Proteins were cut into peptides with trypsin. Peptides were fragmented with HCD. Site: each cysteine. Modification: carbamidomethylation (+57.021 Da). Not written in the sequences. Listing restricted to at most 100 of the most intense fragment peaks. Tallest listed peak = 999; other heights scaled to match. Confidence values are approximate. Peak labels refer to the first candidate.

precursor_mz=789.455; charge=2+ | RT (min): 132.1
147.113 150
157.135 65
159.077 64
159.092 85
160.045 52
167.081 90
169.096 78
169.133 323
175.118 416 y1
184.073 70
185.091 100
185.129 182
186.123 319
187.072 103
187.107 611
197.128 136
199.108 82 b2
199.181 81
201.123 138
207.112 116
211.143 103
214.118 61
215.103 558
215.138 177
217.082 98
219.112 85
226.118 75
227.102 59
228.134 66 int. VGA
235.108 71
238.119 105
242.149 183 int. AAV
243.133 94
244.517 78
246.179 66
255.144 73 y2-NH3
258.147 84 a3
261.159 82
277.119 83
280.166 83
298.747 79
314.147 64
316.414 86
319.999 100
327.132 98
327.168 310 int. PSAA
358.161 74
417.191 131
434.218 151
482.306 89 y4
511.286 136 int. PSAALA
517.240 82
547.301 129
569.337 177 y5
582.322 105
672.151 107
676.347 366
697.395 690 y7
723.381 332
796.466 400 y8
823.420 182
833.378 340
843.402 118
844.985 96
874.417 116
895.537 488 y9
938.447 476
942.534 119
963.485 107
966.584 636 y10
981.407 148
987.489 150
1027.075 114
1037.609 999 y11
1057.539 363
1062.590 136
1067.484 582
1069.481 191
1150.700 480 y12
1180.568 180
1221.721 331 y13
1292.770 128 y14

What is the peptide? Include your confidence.
TPSAALAAVVGASPLPR (confidence 0.99)

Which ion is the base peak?
Ion: y11. m/z: 1037.609. Corresponds to the last 11 residues (AAVVGASPLPR), charge 1+.